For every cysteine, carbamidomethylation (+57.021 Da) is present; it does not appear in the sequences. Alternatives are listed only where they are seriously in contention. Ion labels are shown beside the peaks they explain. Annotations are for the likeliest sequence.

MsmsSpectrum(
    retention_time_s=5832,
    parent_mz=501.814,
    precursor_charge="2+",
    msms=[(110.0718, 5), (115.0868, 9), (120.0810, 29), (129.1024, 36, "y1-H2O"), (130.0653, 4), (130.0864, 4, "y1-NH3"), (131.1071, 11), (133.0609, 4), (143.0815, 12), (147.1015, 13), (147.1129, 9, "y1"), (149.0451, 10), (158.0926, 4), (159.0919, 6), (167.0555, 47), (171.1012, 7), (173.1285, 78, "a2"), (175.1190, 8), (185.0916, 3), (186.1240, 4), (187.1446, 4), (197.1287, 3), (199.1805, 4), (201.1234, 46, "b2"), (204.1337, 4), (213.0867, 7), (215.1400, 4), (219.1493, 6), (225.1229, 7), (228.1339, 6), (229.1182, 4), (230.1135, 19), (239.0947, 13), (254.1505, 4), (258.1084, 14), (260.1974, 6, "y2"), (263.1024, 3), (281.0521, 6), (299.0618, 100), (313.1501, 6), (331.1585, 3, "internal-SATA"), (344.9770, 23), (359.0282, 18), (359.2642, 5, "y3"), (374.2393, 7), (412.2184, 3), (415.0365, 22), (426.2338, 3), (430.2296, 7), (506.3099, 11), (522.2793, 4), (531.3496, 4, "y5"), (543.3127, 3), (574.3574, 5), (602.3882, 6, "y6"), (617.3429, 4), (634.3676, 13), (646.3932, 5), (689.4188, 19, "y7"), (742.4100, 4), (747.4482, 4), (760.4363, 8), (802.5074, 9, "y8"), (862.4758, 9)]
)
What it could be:
  SLLSATAVLK | 99%
Modified residues: none | Chemical formula: C45H83N11O14 | Theoretical neutral mass: 1001.6121 Da | Share of listed intensity explained: 29% | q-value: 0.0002 | From protein: UTP--glucose-1-phosphate uridylyltransferase (CHLRE_04g229700v5, A8ITF3) | Location: 67-76 | Species: Chlamydomonas reinhardtii | Order not shown by the fragments: S1-L2, T6-A7

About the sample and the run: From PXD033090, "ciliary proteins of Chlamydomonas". The biological source of the sample is Chlamydomonas reinhardtii. Experimental condition: strain: 21gr (CC-1690, mt+); genotype: wild type; material: cilia. Protease: trypsin. Run on Q Exactive HF, fragmented with HCD.